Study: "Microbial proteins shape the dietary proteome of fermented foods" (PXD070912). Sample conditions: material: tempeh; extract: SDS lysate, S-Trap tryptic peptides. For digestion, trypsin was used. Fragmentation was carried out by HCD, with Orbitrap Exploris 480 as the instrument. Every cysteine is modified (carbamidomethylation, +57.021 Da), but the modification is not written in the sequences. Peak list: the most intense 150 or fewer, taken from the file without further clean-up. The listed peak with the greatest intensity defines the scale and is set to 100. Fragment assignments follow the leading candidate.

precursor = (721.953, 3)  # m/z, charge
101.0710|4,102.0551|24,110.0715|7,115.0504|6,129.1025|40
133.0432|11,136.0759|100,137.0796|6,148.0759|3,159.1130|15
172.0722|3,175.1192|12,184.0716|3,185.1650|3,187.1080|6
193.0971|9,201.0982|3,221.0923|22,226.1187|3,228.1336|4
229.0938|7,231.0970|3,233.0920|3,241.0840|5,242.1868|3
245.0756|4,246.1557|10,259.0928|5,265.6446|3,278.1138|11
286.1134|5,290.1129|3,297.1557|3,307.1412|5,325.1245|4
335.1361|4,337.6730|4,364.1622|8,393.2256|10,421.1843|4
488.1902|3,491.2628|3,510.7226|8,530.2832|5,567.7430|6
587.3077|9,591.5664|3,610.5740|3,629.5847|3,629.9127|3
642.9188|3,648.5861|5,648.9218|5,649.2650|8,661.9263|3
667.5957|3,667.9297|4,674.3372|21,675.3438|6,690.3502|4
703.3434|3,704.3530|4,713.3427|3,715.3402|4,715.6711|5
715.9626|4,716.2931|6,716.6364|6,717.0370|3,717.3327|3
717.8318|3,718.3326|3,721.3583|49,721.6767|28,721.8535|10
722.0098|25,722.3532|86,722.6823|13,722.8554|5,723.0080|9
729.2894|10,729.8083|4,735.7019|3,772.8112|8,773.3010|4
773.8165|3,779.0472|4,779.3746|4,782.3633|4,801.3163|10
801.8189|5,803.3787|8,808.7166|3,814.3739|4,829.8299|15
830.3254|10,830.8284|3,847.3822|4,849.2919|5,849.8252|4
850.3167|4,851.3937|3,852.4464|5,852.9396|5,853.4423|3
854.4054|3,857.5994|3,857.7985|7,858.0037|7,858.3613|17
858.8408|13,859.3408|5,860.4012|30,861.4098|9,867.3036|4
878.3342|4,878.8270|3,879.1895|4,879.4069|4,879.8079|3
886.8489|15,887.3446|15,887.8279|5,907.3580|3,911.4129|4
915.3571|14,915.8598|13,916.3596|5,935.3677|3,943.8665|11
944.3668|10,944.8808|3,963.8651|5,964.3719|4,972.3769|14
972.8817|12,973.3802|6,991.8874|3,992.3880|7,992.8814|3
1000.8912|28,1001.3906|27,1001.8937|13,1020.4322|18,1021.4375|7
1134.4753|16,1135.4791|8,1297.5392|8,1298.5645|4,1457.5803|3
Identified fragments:
E immonium	102.0551
H immonium	110.0715
internal GG	115.0504
C(cam) immonium	133.0432
Y immonium	136.0759
Y immonium isotope	137.0796
internal GGG	172.0722
y1	175.1192
a2	193.0971
b2	221.0923
internal GGGG	229.0938
y2	246.1557
y4++	265.6446
b3	278.1138
a4	307.1412
b4	335.1361
y6++	337.6730
y3	393.2256
b7-H2O	488.1902
y9++	510.7226
y4	530.2832
y10++	567.7430
y5	587.3077
y19+++	629.5847
y20+++	648.5861
y20+++ isotope	648.9218
y11++	649.2650
y21+++	667.5957
y21+++ isotope	667.9297
y6	674.3372
y6 isotope	675.3438
y12++	729.2894
y13++	772.8112
y14++	801.3163
y14++ isotope	801.8189
y7	803.3787
y15++	829.8299
y15++ isotope	830.3254
y15++ 2nd isotope	830.8284
b11-H2O	849.2919
y16-NH3++	849.8252
y8	860.4012
y8 isotope	861.4098
b11	867.3036
y17-NH3++	878.3342
y17++	886.8489
y17++ isotope	887.3446
y18++	915.3571
y18++ isotope	915.8598
y18++ 2nd isotope	916.3596
y19-NH3++	935.3677
y19++	943.8665
y19++ isotope	944.3668
y20-NH3++	963.8651
y20-NH3++ isotope	964.3719
y20++	972.3769
y20++ isotope	972.8817
y20++ 2nd isotope	973.3802
y21-H2O++	991.8874
y21-NH3++	992.3880
y21-NH3++ isotope	992.8814
y21++	1000.8912
y21++ isotope	1001.3906
y21++ 2nd isotope	1001.8937
y9	1020.4322
y9 isotope	1021.4375
y10	1134.4753
y10 isotope	1135.4791
y11	1297.5392
y12	1457.5803
Matches: {"YGGGGGGGGSCYNCGESGHFAR": "99%"}
Modifications: only the fixed ones
Explained intensity: 56%
Order not shown by the fragments: none